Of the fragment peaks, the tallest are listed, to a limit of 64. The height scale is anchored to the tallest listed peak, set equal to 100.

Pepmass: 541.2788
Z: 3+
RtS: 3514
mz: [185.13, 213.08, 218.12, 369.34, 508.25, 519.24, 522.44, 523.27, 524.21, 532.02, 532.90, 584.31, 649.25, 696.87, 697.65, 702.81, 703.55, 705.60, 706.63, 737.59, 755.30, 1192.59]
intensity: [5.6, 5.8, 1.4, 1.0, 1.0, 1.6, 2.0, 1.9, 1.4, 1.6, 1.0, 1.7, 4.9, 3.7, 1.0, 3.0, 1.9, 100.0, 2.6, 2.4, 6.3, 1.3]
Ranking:
1) IVLEKNENYWDAK (99%)
Modifications: none
Molecular formula: C74H112N18O23
Mass error: -0.1 ppm
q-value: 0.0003
Protein match: Oligopeptide transport system substrate-binding protein (HNR31_001697, A0A7W0BXU7)
Neutral mass: 1620.815 Da
Fragment matches:
705.60  y11++
755.30  y12++
213.08  b2
185.13  a2
649.25  y10++
702.81  b11++

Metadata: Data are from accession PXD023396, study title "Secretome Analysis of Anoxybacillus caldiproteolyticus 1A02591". Sample: Thermaerobacillus caldiproteolyticus. Enzyme used for proteolysis: trypsin. Spectra were acquired by CID fragmentation; the instrument was LTQ Orbitrap Elite. Fragment tolerance: 0.5 m/z.